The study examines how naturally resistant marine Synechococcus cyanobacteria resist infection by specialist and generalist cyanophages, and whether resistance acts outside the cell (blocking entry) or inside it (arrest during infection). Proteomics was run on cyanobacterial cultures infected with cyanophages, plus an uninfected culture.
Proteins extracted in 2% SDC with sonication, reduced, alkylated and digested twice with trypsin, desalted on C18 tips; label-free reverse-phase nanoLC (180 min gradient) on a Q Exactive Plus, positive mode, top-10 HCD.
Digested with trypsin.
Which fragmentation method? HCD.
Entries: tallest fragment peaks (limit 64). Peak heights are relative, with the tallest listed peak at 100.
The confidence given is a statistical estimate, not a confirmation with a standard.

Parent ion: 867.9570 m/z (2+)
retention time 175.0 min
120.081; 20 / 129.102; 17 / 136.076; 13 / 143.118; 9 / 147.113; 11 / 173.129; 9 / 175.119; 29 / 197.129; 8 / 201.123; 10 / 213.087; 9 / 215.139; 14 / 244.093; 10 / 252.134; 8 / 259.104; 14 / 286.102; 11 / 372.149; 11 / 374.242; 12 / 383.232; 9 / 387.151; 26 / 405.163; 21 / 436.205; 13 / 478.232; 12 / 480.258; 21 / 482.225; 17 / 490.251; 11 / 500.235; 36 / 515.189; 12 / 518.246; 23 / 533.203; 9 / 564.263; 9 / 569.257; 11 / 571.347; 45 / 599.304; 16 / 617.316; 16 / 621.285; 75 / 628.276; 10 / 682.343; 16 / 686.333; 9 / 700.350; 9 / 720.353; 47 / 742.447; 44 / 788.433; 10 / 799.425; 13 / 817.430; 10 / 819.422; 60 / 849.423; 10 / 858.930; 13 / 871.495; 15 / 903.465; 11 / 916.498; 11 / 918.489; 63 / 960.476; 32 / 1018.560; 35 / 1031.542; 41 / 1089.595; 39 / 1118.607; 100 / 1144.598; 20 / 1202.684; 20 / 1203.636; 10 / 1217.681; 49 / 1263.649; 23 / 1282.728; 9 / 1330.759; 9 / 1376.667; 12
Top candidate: SSETLVSLVVVGQDSSK (prob. 90%)
Modified residues: none | Calculated monoisotopic mass: 1733.9047 Da | Error: -3.0 ppm | Cleavages seen: 10 of 16 | Neutral mass: 1733.899 Da | Order not shown by the fragments: S1-T4, S7-L8, D14-S16
What each peak is:
120.081; 20 [?] / 129.102; 17 [y1-18] / 136.076; 13 [?] / 143.118; 9 [?] / 147.113; 11 [y1] / 173.129; 9 [int(SL-28)] / 175.119; 29 [?] / 197.129; 8 [int(TL-18)] / 201.123; 10 [int(SL)] / 213.087; 9 [?] / 215.139; 14 [int(TL)] / 244.093; 10 [int(QD)] / 252.134; 8 [?] / 259.104; 14 [?] / 286.102; 11 [b3-18] / 372.149; 11 [?] / 374.242; 12 [?] / 383.232; 9 [?] / 387.151; 26 [b4-18] / 405.163; 21 [b4] / 436.205; 13 [y4] / 478.232; 12 [?] / 480.258; 21 [?] / 482.225; 17 [?] / 490.251; 11 [a5] / 500.235; 36 [b5-18] / 515.189; 12 [?] / 518.246; 23 [b5] / 533.203; 9 [?] / 564.263; 9 [y5] / 569.257; 11 [?] / 571.347; 45 [?] / 599.304; 16 [b6-18] / 617.316; 16 [b6] / 621.285; 75 [y6] / 628.276; 10 [?] / 682.343; 16 [?] / 686.333; 9 [b7-18] / 700.350; 9 [?] / 720.353; 47 [y7] / 742.447; 44 [?] / 788.433; 10 [?] / 799.425; 13 [b8-18] / 817.430; 10 [b8] / 819.422; 60 [y8] / 849.423; 10 [?] / 858.930; 13 [?] / 871.495; 15 [?] / 903.465; 11 [?] / 916.498; 11 [b9] / 918.489; 63 [y9] / 960.476; 32 [?] / 1018.560; 35 [?] / 1031.542; 41 [?] / 1089.595; 39 [?] / 1118.607; 100 [y11] / 1144.598; 20 [?] / 1202.684; 20 [?] / 1203.636; 10 [?] / 1217.681; 49 [y12] / 1263.649; 23 [?] / 1282.728; 9 [?] / 1330.759; 9 [y13] / 1376.667; 12 [?]